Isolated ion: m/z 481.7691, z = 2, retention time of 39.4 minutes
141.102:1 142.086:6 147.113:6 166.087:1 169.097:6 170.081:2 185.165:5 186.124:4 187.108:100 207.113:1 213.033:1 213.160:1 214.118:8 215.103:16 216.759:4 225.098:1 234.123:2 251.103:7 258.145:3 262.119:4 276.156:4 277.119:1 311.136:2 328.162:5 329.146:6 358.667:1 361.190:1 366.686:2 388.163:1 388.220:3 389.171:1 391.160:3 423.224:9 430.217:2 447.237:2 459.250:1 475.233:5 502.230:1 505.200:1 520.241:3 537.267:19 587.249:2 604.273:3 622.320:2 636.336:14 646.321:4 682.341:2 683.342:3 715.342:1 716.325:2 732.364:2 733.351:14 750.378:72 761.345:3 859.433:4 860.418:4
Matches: {"LVQFSPSGK": "95%"}
Modifications: none
Elemental formula: C44H71N11O13
Error: +0.4 ppm
Share of listed intensity explained: 56%
Backbone bonds with an ion: 4 of 8
Protein match: Peptidyl-glycine alpha-amidating monooxygenase (PAM, P10731)
Organism: Bos taurus
Precursor neutral mass: 961.524 Da
Peak assignments: 187.108: y2-NH3; 750.378: y7; 733.351: y7-NH3; 329.146: int SPSG; 147.113: y1; 185.165: a2; 186.124: y2-H2O; 388.220: y4; 622.320: y6; 732.364: y7-H2O; 366.686: y7-H2O++; 213.160: b2

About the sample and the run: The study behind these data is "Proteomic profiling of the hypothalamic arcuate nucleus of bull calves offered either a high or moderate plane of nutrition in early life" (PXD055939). Sample source (organism): Bos taurus. Sample conditions: material: hypothalamic arcuate nucleus. The sample was digested using trypsin. Note that the data were acquired on Q Exactive HF with HCD fragmentation.